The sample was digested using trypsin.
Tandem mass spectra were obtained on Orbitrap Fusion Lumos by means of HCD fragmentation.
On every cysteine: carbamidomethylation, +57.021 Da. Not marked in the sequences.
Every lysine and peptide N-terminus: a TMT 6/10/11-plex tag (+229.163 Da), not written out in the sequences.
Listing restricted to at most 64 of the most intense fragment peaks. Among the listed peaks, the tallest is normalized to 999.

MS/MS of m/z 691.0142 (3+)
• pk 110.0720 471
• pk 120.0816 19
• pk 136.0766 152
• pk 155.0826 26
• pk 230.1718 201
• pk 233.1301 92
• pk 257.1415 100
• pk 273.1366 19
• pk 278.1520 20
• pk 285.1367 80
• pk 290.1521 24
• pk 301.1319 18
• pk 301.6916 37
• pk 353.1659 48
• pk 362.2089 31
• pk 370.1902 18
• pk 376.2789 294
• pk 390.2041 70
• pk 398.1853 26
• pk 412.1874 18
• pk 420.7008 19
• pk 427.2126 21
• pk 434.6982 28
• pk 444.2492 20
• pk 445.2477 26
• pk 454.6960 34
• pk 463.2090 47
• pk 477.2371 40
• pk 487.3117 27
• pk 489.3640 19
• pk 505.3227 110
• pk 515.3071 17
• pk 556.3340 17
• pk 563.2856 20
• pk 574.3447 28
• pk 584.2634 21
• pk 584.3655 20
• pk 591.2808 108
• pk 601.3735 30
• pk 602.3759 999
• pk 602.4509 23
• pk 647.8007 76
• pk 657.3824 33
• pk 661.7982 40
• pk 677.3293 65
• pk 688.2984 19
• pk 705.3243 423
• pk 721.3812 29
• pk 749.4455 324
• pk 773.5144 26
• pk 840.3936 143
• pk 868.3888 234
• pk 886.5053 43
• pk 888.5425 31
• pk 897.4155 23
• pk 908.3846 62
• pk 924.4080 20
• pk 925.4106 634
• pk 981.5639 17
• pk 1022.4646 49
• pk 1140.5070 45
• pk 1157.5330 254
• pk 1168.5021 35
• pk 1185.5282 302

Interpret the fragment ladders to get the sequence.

In neutral form, the 3+ precursor at m/z 691.0142 has a mass of 2070.021 Da.

y series, read from the C-terminus, beginning at water plus a proton (19.018):
y1 376.2789: +357.2611 = K(+229.16)
y2 505.3227: +129.0438 = E
y3 602.3759: +97.0532 = P
y4 749.4455: +147.0696 = F
y5 886.5053: +137.0598 = H
The last y ion falls 1184.52 short of MH+, which corresponds to unidentified residues

The b ions, taken from the N-terminus, build up from a proton (1.007):
b1 390.2041: +389.1968 = C(+57.02) with the terminal +229.16
b2 477.2371: +87.0330 = S
b3 591.2808: +114.0437 = N
b4 705.3243: +114.0435 = N
b5 868.3888: +163.0645 = Y
b6 925.4106: +57.0218 = G
b7 1022.4646: +97.0540 = P
b8 1185.5282: +163.0636 = Y

Matched peptide: CSNNYGPYHFPEK. Calculated mass: 2070.003 Da.

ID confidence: high
Fragment matches: 376.2789 [y1 +K], 505.3227 [y2 +E], 602.3759 [y3 +P], 301.6916 [y3^2+], 749.4455 [y4 +F], 886.5053 [y5 +H], 390.2041 [b1 +C], 477.2371 [b2 +S], 591.2808 [b3 +N], 705.3243 [b4 +N], 868.3888 [b5 +Y], 925.4106 [b6 +G], 1022.4646 [b7 +P], 1185.5282 [b8 +Y], 661.7982 [b9^2+ +H], 487.3117 [y2-18], 584.3655 [y3-18], 688.2984 [b4-17], 908.3846 [b6-17], 1168.5021 [b8-17], 362.2089 [a1], 563.2856 [a3], 677.3293 [a4], 840.3936 [a5], 897.4155 [a6], 1157.5330 [a8], 155.0826 [internal GP], 257.1415 [internal HF-28], 273.1366 [internal YH-28], 285.1367 [internal HF], 301.1319 [internal YH], 398.1853 [internal PYH], 110.0720 [immonium H], 120.0816 [immonium F], 136.0766 [immonium Y], 230.1718 [intact tag]